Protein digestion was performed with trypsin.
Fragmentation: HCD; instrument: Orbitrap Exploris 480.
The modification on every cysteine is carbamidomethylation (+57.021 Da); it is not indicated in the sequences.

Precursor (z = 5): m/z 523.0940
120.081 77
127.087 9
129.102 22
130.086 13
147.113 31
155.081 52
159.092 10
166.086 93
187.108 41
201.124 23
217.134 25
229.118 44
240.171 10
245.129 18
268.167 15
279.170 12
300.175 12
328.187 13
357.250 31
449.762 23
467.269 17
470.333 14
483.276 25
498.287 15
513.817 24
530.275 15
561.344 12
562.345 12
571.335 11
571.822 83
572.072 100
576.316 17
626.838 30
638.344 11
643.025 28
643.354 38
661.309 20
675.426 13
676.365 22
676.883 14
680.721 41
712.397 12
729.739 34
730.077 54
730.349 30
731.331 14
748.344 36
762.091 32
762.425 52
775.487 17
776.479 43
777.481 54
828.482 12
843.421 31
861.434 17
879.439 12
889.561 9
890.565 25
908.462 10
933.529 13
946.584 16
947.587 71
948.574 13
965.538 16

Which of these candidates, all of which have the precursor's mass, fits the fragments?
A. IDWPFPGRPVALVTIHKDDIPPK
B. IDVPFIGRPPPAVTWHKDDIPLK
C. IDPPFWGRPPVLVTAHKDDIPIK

The answer is B.

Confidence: 99%
Ions assigned:
Imm-F 120.081
y1-H2O 129.102
y1-NH3 130.086
y1 147.113
Imm-W 159.092
a2 201.124
b2 229.118
internal PAV 268.167
b3 328.187
y3 357.250
b8^2+ 449.762
y4 470.333
y8^2+ 483.276
b9^2+ 498.287
internal PFIGR 571.335
y9^2+ 576.316
y10^2+ 626.838
y17^3+ 643.025
y17^3+ 13C 643.354
y11^2+ 676.365
y18^3+ 680.721
y19^3+ 729.739
y19^3+ 13C 730.077
y20^3+ 762.091
y20^3+ 13C 762.425
y7 828.482
y8 965.538